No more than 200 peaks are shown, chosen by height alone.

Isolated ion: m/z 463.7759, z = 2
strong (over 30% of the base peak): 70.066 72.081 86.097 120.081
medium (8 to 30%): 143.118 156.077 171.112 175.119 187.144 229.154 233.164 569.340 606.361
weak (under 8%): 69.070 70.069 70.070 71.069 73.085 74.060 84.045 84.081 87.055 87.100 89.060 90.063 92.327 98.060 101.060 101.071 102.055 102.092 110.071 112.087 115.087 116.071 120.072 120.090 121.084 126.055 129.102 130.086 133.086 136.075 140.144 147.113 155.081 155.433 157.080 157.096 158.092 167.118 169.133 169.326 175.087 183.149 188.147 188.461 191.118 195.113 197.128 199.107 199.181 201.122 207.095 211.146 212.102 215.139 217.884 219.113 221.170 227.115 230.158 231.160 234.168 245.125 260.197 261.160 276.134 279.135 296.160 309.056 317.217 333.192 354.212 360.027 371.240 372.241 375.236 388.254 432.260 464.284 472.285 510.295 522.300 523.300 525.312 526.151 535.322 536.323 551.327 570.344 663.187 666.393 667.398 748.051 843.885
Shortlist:
1) FLPPTPVR (0.95)
PTMs: none; Calculated monoisotopic mass: 925.5385 Da; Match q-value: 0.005; Order taken from the database: F1-L2, P6-V7
Ion assignments:
ion	m/z
y1	175.119
y3	371.240
y4	472.285
y5	569.340
y6	666.393
b2	261.160
y1-NH3	158.092
y3-NH3	354.212
y5-H2O	551.327
a2	233.164
internal PP-CO	167.118
internal PV-CO	169.133
internal PT-CO	171.112
internal LP-CO	183.149
internal PP	195.113
internal PV	197.128
internal PT	199.107
internal LP	211.146
internal PPT	296.160
P immonium	70.066
V immonium	72.081
T immonium	74.060
L/I immonium	86.097
R-NH3 immonium	112.087
F immonium	120.081
P immonium M+1	71.069
V immonium M+1	73.085
L/I immonium M+1	87.100
F immonium M+1	121.084
a2 M+1	234.168
y3 M+1	372.241
y5 M+1	570.344
y6 M+1	667.398

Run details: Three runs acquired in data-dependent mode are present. The peptides come from proteins digested with trypsin. Dissociation method: HCD.